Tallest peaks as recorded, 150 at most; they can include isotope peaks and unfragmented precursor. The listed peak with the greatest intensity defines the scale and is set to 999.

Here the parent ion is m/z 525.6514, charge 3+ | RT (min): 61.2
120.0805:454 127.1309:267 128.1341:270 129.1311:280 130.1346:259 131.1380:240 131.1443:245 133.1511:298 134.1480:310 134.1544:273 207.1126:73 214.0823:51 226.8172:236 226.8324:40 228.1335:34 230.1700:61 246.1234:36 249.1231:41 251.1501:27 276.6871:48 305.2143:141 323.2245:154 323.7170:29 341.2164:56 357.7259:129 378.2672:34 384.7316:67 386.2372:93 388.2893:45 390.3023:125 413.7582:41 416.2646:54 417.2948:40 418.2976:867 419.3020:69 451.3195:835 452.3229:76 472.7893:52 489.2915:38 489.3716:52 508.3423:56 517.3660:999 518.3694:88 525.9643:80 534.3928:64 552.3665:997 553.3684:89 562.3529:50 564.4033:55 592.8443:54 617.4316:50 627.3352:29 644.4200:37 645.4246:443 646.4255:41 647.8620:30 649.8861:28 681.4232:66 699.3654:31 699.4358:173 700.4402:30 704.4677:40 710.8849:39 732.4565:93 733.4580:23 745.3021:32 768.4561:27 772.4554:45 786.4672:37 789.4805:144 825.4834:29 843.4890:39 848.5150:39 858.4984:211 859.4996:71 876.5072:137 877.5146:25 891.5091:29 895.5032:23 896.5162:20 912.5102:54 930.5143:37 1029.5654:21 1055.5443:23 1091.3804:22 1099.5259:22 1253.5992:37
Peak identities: 451.3195 is y1 | 552.3665 is y2 | 276.6871 is y2^2 | 699.4358 is y3 | 786.4672 is y4 | 843.4890 is y5 | 930.5143 is y6 | 418.2976 is b1 | 517.3660 is b2 | 645.4246 is b3 | 732.4565 is b4 | 789.4805 is b5 | 876.5072 is b6 | 681.4232 is y3-H2O | 341.2164 is y3-H2O^2 | 768.4561 is y4-H2O | 384.7316 is y4-H2O^2 | 825.4834 is y5-H2O | 912.5102 is y6-H2O | 772.4554 is b5-NH3 | 858.4984 is b6-H2O | 390.3023 is a1 | 489.3716 is a2 | 617.4316 is a3 | 848.5150 is a6 | 228.1335 is int VQ | 249.1231 is int FT | 120.0805 is immonium F | 305.2143 is intact tag | 127.1309 is reporter ion | 128.1341 is reporter ion | 129.1311 is reporter ion | 130.1346 is reporter ion | 131.1380 is reporter ion | 131.1443 is reporter ion | 133.1511 is reporter ion | 134.1480 is reporter ion | 134.1544 is reporter ion | 419.3020 is b1 isotope | 452.3229 is y1 isotope | 518.3694 is b2 isotope | 553.3684 is y2 isotope | 646.4255 is b3 isotope | 700.4402 is y3 isotope | 733.4580 is b4 isotope | 859.4996 is b6-H2O isotope | 877.5146 is b6 isotope
Proposed sequence: (+304.21)-LVQSGSFTK(+304.21)
Conf.: 99%
Close rivals: none
Theoretical neutral mass: 1573.9325 Da
Precursor error: -0.1 ppm
Intensity explained: 82%
Stretches of unproven order: none

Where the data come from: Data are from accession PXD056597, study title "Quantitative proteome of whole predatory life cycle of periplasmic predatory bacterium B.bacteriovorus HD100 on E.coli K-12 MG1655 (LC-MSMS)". The sample originates from Bdellovibrio bacteriovorus HD100. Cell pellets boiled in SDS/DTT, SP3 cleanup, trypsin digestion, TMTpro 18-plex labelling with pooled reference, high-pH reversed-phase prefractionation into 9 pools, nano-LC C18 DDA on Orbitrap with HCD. Conditions of this sample: strain: HD100 and K-12 MG1655; material: cell pellet; genotype: wild type; medium: Ca/HEPES buffer. The digesting enzyme was trypsin. Acquisition instrument: Orbitrap Fusion Lumos.